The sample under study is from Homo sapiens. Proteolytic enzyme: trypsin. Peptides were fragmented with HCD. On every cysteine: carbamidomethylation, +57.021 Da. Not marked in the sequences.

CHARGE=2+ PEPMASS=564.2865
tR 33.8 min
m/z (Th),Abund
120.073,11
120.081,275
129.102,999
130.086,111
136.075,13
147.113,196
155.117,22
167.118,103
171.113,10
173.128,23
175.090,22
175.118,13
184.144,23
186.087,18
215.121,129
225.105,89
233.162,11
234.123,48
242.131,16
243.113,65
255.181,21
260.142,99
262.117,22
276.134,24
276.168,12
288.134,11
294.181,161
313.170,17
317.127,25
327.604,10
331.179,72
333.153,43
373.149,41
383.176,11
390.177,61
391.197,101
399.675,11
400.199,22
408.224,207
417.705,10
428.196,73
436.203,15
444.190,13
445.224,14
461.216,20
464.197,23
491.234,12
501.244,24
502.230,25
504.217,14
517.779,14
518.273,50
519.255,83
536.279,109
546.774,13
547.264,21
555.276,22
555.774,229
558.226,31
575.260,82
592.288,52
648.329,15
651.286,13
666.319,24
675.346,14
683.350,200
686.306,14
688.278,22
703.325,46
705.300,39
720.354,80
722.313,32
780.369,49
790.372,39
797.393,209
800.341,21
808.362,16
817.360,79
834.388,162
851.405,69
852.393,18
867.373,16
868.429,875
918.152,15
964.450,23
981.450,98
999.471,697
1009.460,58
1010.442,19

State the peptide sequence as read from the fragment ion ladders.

With a charge of 2+, the precursor at m/z 564.2865 amounts to 1126.558 Da as a neutral molecule.

y ladder from the C-terminus, baseline water + proton = 19.018:
y1 147.113: +128.095 = K
y2 294.181: +147.068 = F
y3 408.224: +114.043 = N
y4 536.279: +128.055 = Q
y5 683.350: +147.071 = F
y6 797.393: +114.043 = N
y7 868.429: +71.036 = A
y8 999.471: +131.042 = M
MH+ minus the last y ion: 128.09 = K

b fragments, read from the N-terminus, starting with one proton (1.007):
b2 260.142: +259.135 = a gap, perhaps K + M
b3 331.179: +71.037 = A
b4 445.224: +114.045 = N
b5 592.288: +147.064 = F
b6 720.354: +128.066 = Q
b7 834.388: +114.034 = N
b8 981.450: +147.062 = F
Gap between the last b ion and the whole peptide (MH+, less water): 128.11 = K

The peptide comes out as KMANFQNFK, calculated mass 1126.559 Da.

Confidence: 0.99
Explained peaks:
147.11 y1
294.18 y2
408.22 y3
536.28 y4
683.35 y5
797.39 y6
868.43 y7
999.47 y8
260.14 b2
331.18 b3
445.22 b4
592.29 b5
720.35 b6
834.39 b7
417.71 b7 2+
981.45 b8
491.23 b8 2+
129.10 y1-H2O
130.09 y1-NH3
276.17 y2-H2O
391.20 y3-NH3
518.27 y4-H2O
519.26 y4-NH3
666.32 y5-NH3
780.37 y6-NH3
851.41 y7-NH3
242.13 b2-H2O
243.11 b2-NH3
313.17 b3-H2O
428.20 b4-NH3
575.26 b5-NH3
288.13 b5-NH3 2+
703.33 b6-NH3
817.36 b7-NH3
555.28 p-H2O 2+
555.77 p-NH3 2+
186.09 internal AN
234.12 internal NF-CO
262.12 internal NF
276.13 internal FQ
317.13 internal MAN
333.15 internal ANF
390.18 internal NFQ
461.22 internal ANFQ
464.20 internal MANF
504.22 internal NFQN
120.08 F immonium